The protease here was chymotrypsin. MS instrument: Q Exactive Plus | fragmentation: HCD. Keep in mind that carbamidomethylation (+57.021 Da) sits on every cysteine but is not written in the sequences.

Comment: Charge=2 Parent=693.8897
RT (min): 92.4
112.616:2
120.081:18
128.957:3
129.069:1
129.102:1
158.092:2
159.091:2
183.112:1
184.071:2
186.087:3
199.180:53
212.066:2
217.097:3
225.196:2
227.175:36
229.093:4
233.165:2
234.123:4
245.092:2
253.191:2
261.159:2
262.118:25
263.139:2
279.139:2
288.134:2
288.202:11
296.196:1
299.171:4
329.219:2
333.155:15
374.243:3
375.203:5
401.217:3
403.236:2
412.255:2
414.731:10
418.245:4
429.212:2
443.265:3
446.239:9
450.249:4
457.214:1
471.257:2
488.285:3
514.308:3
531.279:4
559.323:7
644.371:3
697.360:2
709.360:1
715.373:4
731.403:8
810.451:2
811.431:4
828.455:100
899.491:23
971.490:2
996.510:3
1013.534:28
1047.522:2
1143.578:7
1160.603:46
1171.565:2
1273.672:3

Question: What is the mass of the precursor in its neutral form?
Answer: 1385.765 Da = 2 × (m/z − 1.00728).

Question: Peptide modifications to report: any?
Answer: No, nothing to report.

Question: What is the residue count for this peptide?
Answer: It contains 12 residues.

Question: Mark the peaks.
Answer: y2 +RL (288.202), y5 +LQD (644.371), y6 +S (731.403), y7 +P (828.455), y7(2+) (414.731), y8 +A (899.491), y8(2+) (450.249), y9 +N (1013.534), y10 +F (1160.603), b2 +II (227.175), b3 +F (374.243), b4 +N (488.285), b5 +A (559.323), y7-18 (810.451), y7-17 (811.431), y9-17 (996.510), y10-17 (1143.578), b4-17 (471.257), a2 (199.180), int NA-28 (158.092), int NA (186.087), int IF-28 (233.165), int FN-28 (234.123), int IF (261.159), int FN (262.118), int FNA (333.155), int IFN (375.203), int IFNA (446.239), int PSLQDR (697.360), Imm-F (120.081)

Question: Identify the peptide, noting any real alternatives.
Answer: IIFNAPSLQDRL, 99%